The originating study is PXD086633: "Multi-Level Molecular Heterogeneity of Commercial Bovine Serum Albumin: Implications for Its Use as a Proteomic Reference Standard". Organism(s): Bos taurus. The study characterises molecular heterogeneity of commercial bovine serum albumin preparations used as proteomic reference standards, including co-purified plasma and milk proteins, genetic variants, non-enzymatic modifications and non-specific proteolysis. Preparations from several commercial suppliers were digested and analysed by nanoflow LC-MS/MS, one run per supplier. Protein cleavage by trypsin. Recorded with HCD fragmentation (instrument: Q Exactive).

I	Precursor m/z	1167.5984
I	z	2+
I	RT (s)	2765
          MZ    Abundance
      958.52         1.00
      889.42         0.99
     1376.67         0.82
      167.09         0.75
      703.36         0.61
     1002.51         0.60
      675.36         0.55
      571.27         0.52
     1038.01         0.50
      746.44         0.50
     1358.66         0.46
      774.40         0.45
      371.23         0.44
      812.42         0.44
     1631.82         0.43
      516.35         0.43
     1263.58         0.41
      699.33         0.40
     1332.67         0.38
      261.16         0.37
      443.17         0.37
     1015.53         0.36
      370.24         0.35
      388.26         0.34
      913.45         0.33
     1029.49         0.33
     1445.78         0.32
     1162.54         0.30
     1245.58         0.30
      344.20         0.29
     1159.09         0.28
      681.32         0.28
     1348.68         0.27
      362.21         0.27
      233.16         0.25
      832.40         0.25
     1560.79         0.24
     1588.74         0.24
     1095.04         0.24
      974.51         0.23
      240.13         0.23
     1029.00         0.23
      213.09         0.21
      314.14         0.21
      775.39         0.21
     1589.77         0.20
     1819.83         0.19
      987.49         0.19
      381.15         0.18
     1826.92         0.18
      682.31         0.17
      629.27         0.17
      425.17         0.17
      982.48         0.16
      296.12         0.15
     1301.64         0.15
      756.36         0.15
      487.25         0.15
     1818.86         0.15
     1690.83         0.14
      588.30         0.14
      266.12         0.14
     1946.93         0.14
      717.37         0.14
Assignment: LFTFH(+57.02)ADIC(+57.02)TLPDTEKQIK - 0.75
Peaks accounted for: 213.09 (int. PD); 233.16 (a2); 261.16 (b2); 266.12 (int. H(+57.02)A); 296.12 (int. PDT-H2O); 314.14 (int. PDT); 344.20 (b3-H2O); 362.21 (b3); 370.24 (y3-H2O); 371.23 (y3-NH3); 381.15 (int. H(+57.02)AD); 388.26 (y3); 443.17 (int. PDTE); 487.25 (int. TEKQ); 516.35 (y4); 571.27 (int. PDTEK); 675.36 (a5); 699.33 (int. PDTEKQ); 703.36 (b5); 746.44 (y6); 774.40 (b6); 889.42 (b7); 913.45 (y15²⁺); 958.52 (y8); 974.51 (a8); 1002.51 (b8); 1029.00 (b17-H2O²⁺); 1029.49 (b17-NH3²⁺); 1038.01 (b17²⁺); 1159.09 (precursor-NH3²⁺); 1162.54 (b9); 1245.58 (b10-H2O); 1263.58 (b10); 1332.67 (y11); 1358.66 (b11-H2O); 1376.67 (b11); 1445.78 (y12); 1560.79 (y13); 1588.74 (b13); 1631.82 (y14); 1818.86 (b15); 1946.93 (b16)